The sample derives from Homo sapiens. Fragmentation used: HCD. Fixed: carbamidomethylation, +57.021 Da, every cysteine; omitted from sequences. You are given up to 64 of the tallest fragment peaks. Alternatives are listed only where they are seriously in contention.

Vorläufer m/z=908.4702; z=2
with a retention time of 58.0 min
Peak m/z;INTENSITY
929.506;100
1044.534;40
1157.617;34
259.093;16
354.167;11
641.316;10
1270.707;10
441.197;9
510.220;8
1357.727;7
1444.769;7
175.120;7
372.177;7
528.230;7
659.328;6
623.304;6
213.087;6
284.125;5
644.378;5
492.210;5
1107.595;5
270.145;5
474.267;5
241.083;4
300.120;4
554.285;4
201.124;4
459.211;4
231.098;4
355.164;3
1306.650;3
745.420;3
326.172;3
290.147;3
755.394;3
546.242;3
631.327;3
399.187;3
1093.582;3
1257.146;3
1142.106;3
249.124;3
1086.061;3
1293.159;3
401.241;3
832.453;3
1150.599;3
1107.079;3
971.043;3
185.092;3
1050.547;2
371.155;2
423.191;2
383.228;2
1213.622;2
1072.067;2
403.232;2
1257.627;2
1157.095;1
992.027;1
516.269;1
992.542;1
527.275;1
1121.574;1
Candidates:
1. EELSSLLDPSTGLALDR | secure, 99%
Elemental formula: C77H130N20O30
Error: -0.2 ppm
Explained intensity: 77%
Source protein: Protocadherin-12 (PCDH12, Q9NPG4)
Location: 1033-1049
Neutral mass: 1814.926 Da
Residues whose order the peaks leave open: G12-L13
Marked peaks: y1 175.120, y2 290.147, y3 403.232, y4 474.267, y6 644.378, y7 745.420, y8 832.453, y9 929.506, y10 1044.534, y11 1157.617, y12 1270.707, y13 1357.727, y14 1444.769, b2 259.093, b3 372.177, b4 459.211, b5 546.242, b6 659.328, b2-H2O 241.083, b3-H2O 354.167, b4-H2O 441.197, b5-H2O 528.230, b6-H2O 641.316, a2 231.098, a6 631.327, internal PS 185.092, internal LS 201.124, internal DP 213.087, internal DPS 300.120, internal LDP 326.172, internal LSSL 401.241